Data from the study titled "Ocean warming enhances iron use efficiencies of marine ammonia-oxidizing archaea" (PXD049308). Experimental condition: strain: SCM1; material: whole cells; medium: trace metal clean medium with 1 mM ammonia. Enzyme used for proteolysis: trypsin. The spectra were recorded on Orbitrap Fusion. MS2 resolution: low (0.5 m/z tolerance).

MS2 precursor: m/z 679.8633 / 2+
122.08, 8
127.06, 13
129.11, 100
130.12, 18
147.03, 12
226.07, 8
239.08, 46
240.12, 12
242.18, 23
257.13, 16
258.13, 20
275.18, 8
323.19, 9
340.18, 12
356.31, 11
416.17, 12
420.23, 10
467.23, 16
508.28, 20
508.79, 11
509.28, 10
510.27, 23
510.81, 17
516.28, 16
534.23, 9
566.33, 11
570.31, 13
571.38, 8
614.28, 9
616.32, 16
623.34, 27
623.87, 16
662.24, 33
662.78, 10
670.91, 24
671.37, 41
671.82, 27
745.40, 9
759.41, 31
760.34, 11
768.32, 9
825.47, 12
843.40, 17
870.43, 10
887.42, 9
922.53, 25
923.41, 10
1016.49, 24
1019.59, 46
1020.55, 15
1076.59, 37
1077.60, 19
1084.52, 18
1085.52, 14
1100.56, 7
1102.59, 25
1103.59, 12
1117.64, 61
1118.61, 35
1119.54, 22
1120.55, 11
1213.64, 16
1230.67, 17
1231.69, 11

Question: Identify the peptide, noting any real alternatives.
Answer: IKTEQPELSGEK (99%)

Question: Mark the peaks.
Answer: 129.11 = y1-H2O | 1117.64 = y10 | 1118.61 = y10 M+1 | 662.24 = y6 | 759.41 = y7 | 623.34 = y11²⁺ | 922.53 = b8-NH3 | 670.91 = precursor-H2O²⁺ | 1016.49 = y9 | 242.18 = b2 | 258.13 = y2-H2O | 516.28 = y5-NH3 | 147.03 = y1 | 508.79 = y9²⁺ | 760.34 = y7 M+1 | 923.41 = b8-NH3 M+1 | 870.43 = y8-NH3 | 420.23 = y4 | 887.42 = y8 | 1100.56 = y10-NH3

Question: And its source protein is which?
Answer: Metallophosphoesterase (Nmar_1212, A9A5V3), residues 361 to 372.

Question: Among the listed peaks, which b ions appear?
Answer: b2.

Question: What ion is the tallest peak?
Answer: The signal at m/z 129.11 is annotated y1-H2O: the last residue (K), charge 1+ after loss of water.

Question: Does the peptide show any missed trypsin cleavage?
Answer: 1, on the C-terminal side of K2.